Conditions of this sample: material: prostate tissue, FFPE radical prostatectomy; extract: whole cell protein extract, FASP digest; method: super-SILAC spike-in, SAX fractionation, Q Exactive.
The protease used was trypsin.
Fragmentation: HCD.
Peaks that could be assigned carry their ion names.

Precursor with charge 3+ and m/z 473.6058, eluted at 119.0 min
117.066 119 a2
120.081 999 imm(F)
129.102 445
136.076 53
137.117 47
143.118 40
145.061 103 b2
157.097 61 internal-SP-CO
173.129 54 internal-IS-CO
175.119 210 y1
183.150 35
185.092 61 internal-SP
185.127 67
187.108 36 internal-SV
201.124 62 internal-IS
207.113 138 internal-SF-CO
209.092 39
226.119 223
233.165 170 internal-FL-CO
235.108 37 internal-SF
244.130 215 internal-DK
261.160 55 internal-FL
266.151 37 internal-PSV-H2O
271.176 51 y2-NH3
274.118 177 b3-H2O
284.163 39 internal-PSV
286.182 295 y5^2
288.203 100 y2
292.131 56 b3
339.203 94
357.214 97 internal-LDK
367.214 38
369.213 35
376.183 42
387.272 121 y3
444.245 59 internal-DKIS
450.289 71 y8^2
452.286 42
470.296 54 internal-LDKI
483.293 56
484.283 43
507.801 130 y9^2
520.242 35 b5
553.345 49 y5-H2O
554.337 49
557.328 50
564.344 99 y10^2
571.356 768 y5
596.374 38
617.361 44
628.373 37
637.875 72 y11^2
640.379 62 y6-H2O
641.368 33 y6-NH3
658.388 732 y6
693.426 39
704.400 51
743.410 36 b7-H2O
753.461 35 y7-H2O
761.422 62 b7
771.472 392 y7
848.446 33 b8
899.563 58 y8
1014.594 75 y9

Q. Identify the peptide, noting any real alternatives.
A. GSFLDKISPSVLR
Chance of being right: 99%

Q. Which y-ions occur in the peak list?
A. y1, y2, y3, y5, y6, y7, y8, y9, y10 and y11.

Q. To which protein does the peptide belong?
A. Specifically androgen-regulated gene protein (SARG, Q9BW04), residues 512 to 524.

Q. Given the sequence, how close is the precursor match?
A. +1.9 ppm, based on a calculated m/z of 473.6049.